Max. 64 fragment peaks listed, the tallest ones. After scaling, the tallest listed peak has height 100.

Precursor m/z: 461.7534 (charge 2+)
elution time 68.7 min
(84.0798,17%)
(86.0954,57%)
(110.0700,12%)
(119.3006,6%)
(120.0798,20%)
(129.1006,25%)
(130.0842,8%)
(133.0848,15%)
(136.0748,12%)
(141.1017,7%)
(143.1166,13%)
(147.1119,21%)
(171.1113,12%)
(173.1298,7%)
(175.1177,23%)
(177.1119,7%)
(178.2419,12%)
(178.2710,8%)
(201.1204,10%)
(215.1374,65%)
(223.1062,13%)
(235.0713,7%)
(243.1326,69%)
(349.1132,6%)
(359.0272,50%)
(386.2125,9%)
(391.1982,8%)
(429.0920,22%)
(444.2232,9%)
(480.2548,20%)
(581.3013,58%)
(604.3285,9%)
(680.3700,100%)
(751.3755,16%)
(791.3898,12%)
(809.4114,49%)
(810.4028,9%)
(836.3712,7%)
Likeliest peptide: IEVTGTFR, probability 99%
Modified residues: none; Formula: C41H67N11O13; Monoisotopic mass: 921.4920 Da; Share of listed intensity explained: 57%; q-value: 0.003; Observed mass: 921.492 Da; Stretches of unproven order: G5-F7
Fragment annotation: 86.0954 (imm(L/I)); 120.0798 (imm(F)); 175.1177 (y1); 201.1204 (int(VT)); 215.1374 (a2); 243.1326 (b2); 480.2548 (y4); 581.3013 (y5); 680.3700 (y6); 809.4114 (y7)

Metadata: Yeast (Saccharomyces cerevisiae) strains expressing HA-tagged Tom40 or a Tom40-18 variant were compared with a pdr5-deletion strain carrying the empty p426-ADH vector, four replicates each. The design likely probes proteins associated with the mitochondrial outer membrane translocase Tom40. Sample conditions: organism: Saccharomyces cerevisiae. Protease for the digest: trypsin. The peptide ions were fragmented by HCD.